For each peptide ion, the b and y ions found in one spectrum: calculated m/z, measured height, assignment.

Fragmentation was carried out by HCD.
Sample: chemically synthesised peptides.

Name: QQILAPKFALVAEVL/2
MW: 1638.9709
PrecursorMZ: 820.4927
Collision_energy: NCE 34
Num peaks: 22
132.102 24 y_1
231.170 72 y_2
257.124 100 b_2
360.213 3 y_3
370.208 51 b_3
483.293 21 b_4
499.295 6 b_9^2
554.330 38 b_5
555.837 4 b_10^2
605.371 4 b_11^2
640.890 2 b_12^2
779.477 2 b_7
926.546 4 b_8
989.603 2 y_9
997.583 12 b_9
1086.656 9 y_10
1110.667 14 b_10
1157.693 2 y_11
1209.735 6 b_11
1270.777 2 y_12
1280.772 6 b_12
1409.815 13 b_13

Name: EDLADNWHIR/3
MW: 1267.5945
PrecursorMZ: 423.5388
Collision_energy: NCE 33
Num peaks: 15
175.119 45 y_1
213.135 7 y_3^2
245.077 10 b_2
288.203 47 y_2
306.174 18 y_4^2
358.161 1 b_3
363.196 34 y_5^2
420.709 42 y_6^2
425.262 100 y_3
456.228 57 y_7^2
512.770 4 y_8^2
611.341 47 y_4
725.384 30 y_5
840.411 24 y_6
911.448 18 y_7

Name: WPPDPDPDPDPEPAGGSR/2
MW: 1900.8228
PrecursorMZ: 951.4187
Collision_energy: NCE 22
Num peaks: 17
284.139 23 b_2
496.219 35 b_4
544.284 10 y_6
597.773 4 y_12^2
703.813 11 y_14^2
708.299 43 b_6
770.379 94 y_8
809.853 43 y_16^2
858.379 100 y_17^2
920.378 50 b_8
982.459 75 y_10
1132.458 68 b_10
1194.539 65 y_12
1358.554 9 b_12
1406.618 61 y_14
1618.698 36 y_16
1640.686 4 b_16

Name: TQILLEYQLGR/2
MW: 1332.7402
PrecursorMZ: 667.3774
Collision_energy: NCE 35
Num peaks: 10
175.119 59 y_1
230.114 100 b_2
232.140 29 y_2
343.198 25 b_3
473.283 6 y_4
636.346 21 y_5
765.389 36 y_6
878.473 42 y_7
991.557 41 y_8
1104.641 35 y_9

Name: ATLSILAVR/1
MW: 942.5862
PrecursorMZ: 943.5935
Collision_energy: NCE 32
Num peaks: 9
173.092 7 b_2
175.119 100 y_1
345.224 10 y_3
373.208 42 b_4
458.309 18 y_4
486.292 23 b_5
571.393 11 y_5
599.376 14 b_6
670.413 14 b_7